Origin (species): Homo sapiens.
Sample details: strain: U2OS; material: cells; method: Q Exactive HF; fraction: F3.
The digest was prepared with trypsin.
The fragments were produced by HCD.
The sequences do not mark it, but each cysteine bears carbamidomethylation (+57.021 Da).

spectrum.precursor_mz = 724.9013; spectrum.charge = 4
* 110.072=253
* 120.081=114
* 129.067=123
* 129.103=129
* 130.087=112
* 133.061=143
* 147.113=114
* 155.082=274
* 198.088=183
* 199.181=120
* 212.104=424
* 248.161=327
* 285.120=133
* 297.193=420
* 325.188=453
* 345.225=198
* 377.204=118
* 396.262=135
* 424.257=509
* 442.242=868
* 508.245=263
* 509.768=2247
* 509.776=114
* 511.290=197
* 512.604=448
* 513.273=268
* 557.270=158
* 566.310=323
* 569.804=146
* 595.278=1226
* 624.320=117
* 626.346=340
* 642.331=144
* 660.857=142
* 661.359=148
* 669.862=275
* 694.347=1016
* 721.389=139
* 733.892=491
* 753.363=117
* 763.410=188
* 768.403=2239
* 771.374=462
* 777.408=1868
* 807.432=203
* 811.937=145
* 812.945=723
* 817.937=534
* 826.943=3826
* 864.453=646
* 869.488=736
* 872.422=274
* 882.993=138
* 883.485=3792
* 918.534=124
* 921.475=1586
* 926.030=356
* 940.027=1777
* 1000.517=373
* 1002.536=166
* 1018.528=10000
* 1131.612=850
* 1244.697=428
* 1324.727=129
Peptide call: IGRN[+0.9840]DRLNPTLSQSVILPGGLVSMETK
Est. probability: 95%
Mods: deamidation on N4; Monoisotopic mass: 2895.5488 Da; Bond coverage: 19 of 26; Taxon: Homo sapiens; Measured neutral mass: 2895.576 Da; Residues whose order the peaks leave open: I1-N4, R6-T10
Annotation:
m/z 129.103: y1-H2O
m/z 130.087: y1-NH3
m/z 147.113: y1
m/z 155.082: internal PG
m/z 212.104: internal NP
m/z 248.161: y2
m/z 325.188: internal LNP
m/z 377.204: y3
m/z 424.257: internal PGGLV
m/z 442.242: b4
m/z 508.245: y4
m/z 509.768: y10^2
m/z 511.290: internal PGGLVS
m/z 557.270: b5
m/z 566.310: y11^2
m/z 569.804: b10^2
m/z 595.278: y5
m/z 626.346: b11^2
m/z 660.857: b12-H2O^2
m/z 661.359: b12-H2O^2 13C
m/z 669.862: b12^2
m/z 694.347: y6
m/z 733.892: b13^2
m/z 768.403: b14-H2O^2
m/z 777.408: b14^2
m/z 807.432: y7
m/z 817.937: b15-H2O^2
m/z 826.943: b15^2
m/z 864.453: y8
m/z 883.485: b16^2
m/z 921.475: y9
m/z 940.027: b17^2
m/z 1000.517: y10-H2O
m/z 1018.528: y10
m/z 1131.612: y11
m/z 1244.697: y12